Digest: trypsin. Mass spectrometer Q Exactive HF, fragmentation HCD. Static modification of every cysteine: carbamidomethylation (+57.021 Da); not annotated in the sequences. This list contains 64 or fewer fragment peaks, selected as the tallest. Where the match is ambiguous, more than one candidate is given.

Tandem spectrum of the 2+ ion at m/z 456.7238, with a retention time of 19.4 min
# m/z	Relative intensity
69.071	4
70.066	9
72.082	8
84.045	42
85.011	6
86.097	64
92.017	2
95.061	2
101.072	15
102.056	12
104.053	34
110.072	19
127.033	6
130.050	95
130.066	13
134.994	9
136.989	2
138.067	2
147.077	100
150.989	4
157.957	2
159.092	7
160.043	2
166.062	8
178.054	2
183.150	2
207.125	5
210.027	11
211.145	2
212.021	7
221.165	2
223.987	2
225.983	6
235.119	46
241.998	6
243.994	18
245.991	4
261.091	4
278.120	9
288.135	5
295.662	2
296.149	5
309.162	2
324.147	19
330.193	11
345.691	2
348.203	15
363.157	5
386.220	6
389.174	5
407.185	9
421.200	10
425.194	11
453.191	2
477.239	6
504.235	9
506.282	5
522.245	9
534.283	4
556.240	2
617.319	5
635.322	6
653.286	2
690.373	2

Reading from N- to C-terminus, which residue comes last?
Q, that is, glutamine.

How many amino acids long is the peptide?
7 residues long.

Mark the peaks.
147.08 → y1
278.12 → y2
211.15 → b2
348.20 → b3
534.28 → b4
130.05 → y1-NH3
261.09 → y2-NH3
330.19 → b3-H2O
617.32 → b5-H2O
309.16 → b5-H2O²⁺
183.15 → a2
207.13 → internal PH-CO
235.12 → internal PH
288.14 → internal WT
296.15 → internal HW-CO
324.15 → internal HW
407.19 → internal HWT-H2O
421.20 → internal PHW
425.19 → internal HWT
522.25 → internal PHWT
653.29 → internal PHWTM
70.07 → imm(P)
84.05 → imm(Q-NH3)
86.10 → imm(L/I)
101.07 → imm(Q)
104.05 → imm(M)
110.07 → imm(H)
159.09 → imm(W)

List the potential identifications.
IPHWTMQ - 0.90

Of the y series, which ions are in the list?
y1 and y2.

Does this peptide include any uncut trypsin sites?
No, none.